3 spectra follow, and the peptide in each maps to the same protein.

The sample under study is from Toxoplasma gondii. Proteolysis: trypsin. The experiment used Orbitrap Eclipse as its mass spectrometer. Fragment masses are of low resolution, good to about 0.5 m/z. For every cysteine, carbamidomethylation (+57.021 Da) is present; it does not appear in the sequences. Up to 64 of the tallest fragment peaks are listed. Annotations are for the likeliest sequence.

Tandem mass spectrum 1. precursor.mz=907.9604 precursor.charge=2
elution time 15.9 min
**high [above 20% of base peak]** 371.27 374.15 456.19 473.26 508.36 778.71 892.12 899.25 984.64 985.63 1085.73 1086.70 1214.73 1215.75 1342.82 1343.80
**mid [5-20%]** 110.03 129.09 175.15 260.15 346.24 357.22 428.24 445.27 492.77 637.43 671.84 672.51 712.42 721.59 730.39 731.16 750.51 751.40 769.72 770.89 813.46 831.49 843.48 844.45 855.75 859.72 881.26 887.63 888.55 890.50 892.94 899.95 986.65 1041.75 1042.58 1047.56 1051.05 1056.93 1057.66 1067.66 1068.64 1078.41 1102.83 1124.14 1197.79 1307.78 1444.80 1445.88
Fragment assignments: 175.15 y1 +R, 371.27 y3 +PV, 508.36 y4 +H, 637.43 y5 +E, 750.51 y6 +L, 887.63 y7 +H, 984.64 y8 +P, 492.77 y8^2, 1085.73 y9 +T, 1214.73 y10 +E, 1342.82 y11 +K, 721.59 y12^2 +V, 778.71 y13^2 +N, 260.15 b3 +SGD, 374.15 b4 +N, 473.26 b5 +V, 730.39 b7 +KE, 831.49 b8 +T, 1307.78 b12, 1444.80 b13 +H, 1067.66 y9-18, 1068.64 y9-17, 1197.79 y10-17, 769.72 y13-18^2, 855.75 y15-18^2, 357.22 b4-17, 456.19 b5-17, 712.42 b7-18, 813.46 b8-18, 1047.56 b10-18, 346.24 a4, 445.27 a5, 899.25 precursor-18^2, 110.03 H immonium, 751.40 y6 13C, 888.55 y7 13C, 985.63 y8 13C, 1086.70 y9 13C, 1215.75 y10 13C, 1343.80 y11 13C, 1445.88 b13 13C
Proposed sequence: SGDNVKETPHLEHPVR
Est. probability: 99%

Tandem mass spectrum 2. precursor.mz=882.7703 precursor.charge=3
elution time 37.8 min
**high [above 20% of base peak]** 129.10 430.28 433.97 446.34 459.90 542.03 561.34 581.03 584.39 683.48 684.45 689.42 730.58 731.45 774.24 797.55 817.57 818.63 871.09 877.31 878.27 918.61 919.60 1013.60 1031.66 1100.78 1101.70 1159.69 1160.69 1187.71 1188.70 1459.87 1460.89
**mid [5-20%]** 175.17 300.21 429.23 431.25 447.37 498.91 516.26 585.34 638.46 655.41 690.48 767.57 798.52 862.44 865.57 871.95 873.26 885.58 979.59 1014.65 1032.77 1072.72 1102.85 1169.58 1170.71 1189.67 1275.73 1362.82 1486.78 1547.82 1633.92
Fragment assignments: 175.17 y1 +R, 446.34 y4 +GLT, 561.34 y5 +D, 689.42 y6 +Q, 817.57 y7 +K, 918.61 y8 +T, 459.90 y8^2, 1031.66 y9 +L, 1160.69 y10 +E, 581.03 y10^2, 1275.73 y11 +D, 638.46 y11^2, 1362.82 y12 +S, 1459.87 y13 +P, 730.58 y13^2, 774.24 y14^2 +S, 1633.92 y15 +S, 430.28 b4, 584.39 b6 +PG, 683.48 b7 +V, 797.55 b8 +N, 1013.60 b10 +SE, 1187.71 b12 +SS, 1486.78 b15 +PSD, 979.59 b19^2, 655.41 y18^3 or a7, 431.25 b4 13C, 447.37 y4 13C, 684.45 b7 13C, 690.48 y6 13C, 798.52 b8 13C, 818.63 y7 13C, 919.60 y8 13C, 1032.77 y9 13C, 1188.70 b12 13C, 1460.89 y13 13C
Proposed sequence: RSVSPGVNSESSPSDELTKQDGLTR
Est. probability: 99%

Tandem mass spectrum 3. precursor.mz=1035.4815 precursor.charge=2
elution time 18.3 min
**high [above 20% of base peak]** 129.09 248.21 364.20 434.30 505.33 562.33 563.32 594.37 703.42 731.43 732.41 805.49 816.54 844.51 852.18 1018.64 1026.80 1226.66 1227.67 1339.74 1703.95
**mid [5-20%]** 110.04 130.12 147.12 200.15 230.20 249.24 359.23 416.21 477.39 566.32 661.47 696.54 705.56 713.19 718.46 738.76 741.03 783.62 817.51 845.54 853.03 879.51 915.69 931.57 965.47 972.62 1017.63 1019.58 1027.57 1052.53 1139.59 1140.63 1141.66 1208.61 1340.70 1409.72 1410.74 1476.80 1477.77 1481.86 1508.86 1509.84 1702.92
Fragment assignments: 147.12 y1 +K, 248.21 y2 +T, 434.30 y4 +GE, 505.33 y5 +A, 562.33 y6 +G, 661.47 y7 +V, 718.46 y8 +G, 805.49 y9 +S, 965.47 y10 +C, 1052.53 y11 +S, 1139.59 y12 +S, 1226.66 y13 +S, 1339.74 y14 +I, 1476.80 y15 +H, 1702.92 y17 +PE, 852.18 y17^2, 594.37 b6, 731.43 b7 +H, 844.51 b8 +I, 931.57 b9 +S, 1018.64 b10 +S, 1409.72 b14, 705.56 b14^2, 1508.86 b15 +V, 783.62 b16^2 +G, 129.09 y1-18, 230.20 y2-18, 359.23 y3-18, 416.21 y4-18, 1208.61 y13-18, 566.32 a6, 703.42 a7, 816.54 a8, 1026.80 precursor-18^2, 110.04 H immonium, 563.32 y6 13C, 732.41 b7 13C, 845.54 b8 13C, 1019.58 b10 13C, 1140.63 y12 13C, 1227.67 y13 13C, 1340.70 y14 13C, 1410.74 b14 13C, 1477.77 y15 13C, 1509.84 b15 13C, 1703.95 y17 13C
Proposed sequence: [Gln->pyro-Glu]-QGAKPEHISSSCSGVGAGETK
Est. probability: 99%

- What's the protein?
  Uncharacterized protein (TGME49_250820, A0A125YIE5).

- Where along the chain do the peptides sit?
  QGAKPEHISSSCSGVGAGETK (313-333), RSVSPGVNSESSPSDELTKQDGLTR (538-562), SGDNVKETPHLEHPVR (585-600).

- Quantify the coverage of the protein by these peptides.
  Residue count: 62 covered of 1156 total (5%).